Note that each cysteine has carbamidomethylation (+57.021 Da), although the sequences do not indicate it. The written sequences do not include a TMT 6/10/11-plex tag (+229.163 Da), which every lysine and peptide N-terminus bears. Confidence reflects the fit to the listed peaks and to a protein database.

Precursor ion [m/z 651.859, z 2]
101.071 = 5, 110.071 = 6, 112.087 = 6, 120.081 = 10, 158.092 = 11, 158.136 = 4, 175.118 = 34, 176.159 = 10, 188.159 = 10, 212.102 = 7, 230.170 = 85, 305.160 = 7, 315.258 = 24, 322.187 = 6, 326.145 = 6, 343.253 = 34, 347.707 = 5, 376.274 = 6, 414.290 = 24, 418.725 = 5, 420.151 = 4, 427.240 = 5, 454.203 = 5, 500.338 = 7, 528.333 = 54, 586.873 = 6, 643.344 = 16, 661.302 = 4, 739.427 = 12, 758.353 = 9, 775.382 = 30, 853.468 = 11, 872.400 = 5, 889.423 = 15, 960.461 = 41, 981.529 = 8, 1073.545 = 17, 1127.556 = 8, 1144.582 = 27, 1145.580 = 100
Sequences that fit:
1) LANPNNQFR (99%)
Intensity explained: 69%
Bond coverage: 7 of 8
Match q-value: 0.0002
From protein: Guanine nucleotide-binding protein G(s) subunit alpha (NEMVEDRAFT_v1g158666, A7RHA6)
Protein's organism: Nematostella vectensis
Measured neutral mass: 1301.703 Da
Order taken from the database: P4-N5
Assignments: 230.170 cleaved tag; 528.333 b3; 960.461 y8; 175.118 y1; 343.253 b1; 775.382 y6; 414.290 b2; 315.258 a1; 643.344 precursor-NH3++; 889.423 y7; 739.427 b5; 158.092 y1-NH3; 853.468 b6; 120.081 imm(F); 758.353 y6-NH3; 981.529 b7; 212.102 int NP; 305.160 y2-NH3; 500.338 a3; 112.087 imm(R-NH3); 326.145 int NPN; 322.187 y2; 454.203 int PNNQ; 101.071 imm(Q); 872.400 y7-NH3; 661.302 y5-NH3

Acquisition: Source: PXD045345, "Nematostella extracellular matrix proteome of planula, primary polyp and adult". The sample material stems from Nematostella vectensis. The digest was prepared with trypsin. Acquisition instrument: Q Exactive.